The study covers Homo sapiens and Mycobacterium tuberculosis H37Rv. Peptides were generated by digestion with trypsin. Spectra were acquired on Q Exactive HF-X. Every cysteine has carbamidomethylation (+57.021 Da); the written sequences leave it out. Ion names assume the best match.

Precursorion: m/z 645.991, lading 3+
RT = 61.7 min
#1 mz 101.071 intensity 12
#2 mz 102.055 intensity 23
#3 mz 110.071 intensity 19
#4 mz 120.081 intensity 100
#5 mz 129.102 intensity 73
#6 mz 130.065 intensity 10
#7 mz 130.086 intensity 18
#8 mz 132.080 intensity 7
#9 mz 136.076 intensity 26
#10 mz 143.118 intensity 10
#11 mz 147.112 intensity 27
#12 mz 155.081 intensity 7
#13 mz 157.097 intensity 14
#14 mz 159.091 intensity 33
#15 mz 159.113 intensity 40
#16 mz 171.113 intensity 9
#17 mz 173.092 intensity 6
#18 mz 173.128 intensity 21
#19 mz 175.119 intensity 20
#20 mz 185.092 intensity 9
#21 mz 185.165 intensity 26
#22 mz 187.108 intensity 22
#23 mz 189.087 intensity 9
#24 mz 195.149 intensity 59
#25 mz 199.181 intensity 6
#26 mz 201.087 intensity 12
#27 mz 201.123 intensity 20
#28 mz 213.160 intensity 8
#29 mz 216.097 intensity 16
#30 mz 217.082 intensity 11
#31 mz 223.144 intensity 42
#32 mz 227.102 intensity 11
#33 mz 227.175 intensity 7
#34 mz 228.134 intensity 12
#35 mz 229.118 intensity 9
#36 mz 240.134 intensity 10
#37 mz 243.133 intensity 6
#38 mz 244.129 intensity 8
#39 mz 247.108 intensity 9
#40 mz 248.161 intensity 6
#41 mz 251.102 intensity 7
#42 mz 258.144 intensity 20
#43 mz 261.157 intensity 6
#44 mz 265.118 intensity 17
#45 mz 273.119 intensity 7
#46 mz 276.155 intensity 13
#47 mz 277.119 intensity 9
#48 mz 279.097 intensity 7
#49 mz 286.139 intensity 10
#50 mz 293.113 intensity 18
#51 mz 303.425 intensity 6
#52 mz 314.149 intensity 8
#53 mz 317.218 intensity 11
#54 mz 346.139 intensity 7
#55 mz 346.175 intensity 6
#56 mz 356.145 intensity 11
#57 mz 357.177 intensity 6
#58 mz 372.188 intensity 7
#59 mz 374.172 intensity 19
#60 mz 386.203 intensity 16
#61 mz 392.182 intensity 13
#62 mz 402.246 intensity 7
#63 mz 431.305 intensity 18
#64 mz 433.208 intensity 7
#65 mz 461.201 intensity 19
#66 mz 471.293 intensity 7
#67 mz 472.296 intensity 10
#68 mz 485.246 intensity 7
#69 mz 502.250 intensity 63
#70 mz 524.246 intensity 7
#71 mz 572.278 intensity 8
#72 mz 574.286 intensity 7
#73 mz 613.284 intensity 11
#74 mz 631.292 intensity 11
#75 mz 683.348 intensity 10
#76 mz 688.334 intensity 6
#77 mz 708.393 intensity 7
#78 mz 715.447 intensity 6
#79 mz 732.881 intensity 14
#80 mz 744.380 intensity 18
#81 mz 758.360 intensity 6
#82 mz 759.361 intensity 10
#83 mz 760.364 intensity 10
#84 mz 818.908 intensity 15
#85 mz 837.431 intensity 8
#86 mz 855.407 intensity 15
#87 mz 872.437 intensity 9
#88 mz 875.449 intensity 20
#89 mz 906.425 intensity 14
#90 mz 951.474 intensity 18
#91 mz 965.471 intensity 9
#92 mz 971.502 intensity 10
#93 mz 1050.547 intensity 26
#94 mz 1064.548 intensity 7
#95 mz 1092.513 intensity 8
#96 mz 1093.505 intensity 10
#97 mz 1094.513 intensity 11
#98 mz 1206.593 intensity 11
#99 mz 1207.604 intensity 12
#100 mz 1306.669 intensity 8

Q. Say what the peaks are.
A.
147.112 y1
276.155 y2
502.250 y4
631.292 y5
744.380 y6
872.437 y7
971.502 y8
293.113 b2
392.182 b3
965.471 b8
129.102 y1-H2O
130.086 y1-NH3
258.144 y2-H2O
613.284 y5-H2O
855.407 y7-NH3
374.172 b3-H2O
102.055 a1
265.118 a2
356.145 internal EPE
357.177 internal EVQ
461.201 internal PSFE
688.334 internal PSFEVQ
101.071 Q immonium
120.081 F immonium
136.076 Y immonium

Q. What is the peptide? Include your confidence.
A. EYVLPSFEVQLEPEEK
Match probability: 0.99
Looks chimeric with: VGSLNSAVLWFWSSHNK (3+), giving b2 157.097, b3 244.129, y2 261.157, y4 485.246, y5 572.278, y6 758.360